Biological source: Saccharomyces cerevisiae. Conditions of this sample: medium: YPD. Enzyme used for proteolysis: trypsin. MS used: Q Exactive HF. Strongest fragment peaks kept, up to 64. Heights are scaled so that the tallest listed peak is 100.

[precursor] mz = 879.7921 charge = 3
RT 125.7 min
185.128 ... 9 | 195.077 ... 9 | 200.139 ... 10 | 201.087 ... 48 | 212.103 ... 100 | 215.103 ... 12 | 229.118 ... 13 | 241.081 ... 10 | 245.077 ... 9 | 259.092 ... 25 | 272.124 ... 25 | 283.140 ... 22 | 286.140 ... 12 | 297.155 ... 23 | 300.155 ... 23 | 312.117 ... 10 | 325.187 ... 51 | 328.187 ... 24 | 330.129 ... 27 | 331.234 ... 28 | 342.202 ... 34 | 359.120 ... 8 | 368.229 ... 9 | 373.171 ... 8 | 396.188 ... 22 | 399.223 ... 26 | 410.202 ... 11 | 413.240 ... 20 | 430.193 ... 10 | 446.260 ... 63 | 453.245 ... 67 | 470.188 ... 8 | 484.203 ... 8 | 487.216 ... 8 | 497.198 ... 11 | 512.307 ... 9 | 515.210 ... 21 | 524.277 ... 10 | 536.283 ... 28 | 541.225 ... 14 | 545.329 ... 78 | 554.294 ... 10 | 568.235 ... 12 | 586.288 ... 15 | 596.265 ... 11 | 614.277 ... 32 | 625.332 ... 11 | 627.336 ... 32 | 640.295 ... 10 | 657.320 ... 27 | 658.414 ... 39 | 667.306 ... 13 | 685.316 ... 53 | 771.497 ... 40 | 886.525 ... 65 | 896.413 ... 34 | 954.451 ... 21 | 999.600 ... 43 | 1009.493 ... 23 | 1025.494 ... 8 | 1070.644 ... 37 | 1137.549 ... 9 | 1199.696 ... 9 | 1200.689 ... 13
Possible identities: {"VGDEGGVAPNIQTAEEALDLIVDAIK": "99%"}
Formula: C114H189N29O42
Calculated mass: 2636.3545 Da
Precursor error: -0.0 ppm
Bond coverage: 16 of 25
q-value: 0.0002
Measured neutral mass: 2636.354 Da
Peak labels:
internal-AL: 185.128
internal-AE: 201.087
internal-PN: 212.103
internal-VD: 215.103
internal-LD: 229.118
internal-EE-H2O: 241.081
internal-DE: 245.077
internal-EE: 259.092
b3: 272.124
internal-APN: 283.140
internal-VDA: 286.140
internal-ALD: 300.155
internal-AEE-H2O: 312.117
internal-PNI: 325.187
internal-IVD: 328.187
internal-AEE: 330.129
y3: 331.234
internal-LDL: 342.202
internal-GDEG: 359.120
internal-IVDA: 399.223
internal-ALDL: 413.240
internal-QTAE: 430.193
y4: 446.260
internal-PNIQ: 453.245
a6: 487.216
b6-H2O: 497.198
b6: 515.210
y5: 545.329
internal-PNIQT: 554.294
a7: 586.288
b7-H2O: 596.265
b7: 614.277
internal-PNIQTA: 625.332
a8: 657.320
y6: 658.414
b8-H2O: 667.306
b8: 685.316
y7: 771.497
y8: 886.525
b10: 896.413
y9: 999.600
b11: 1009.493
y10: 1070.644
b12: 1137.549
y11: 1199.696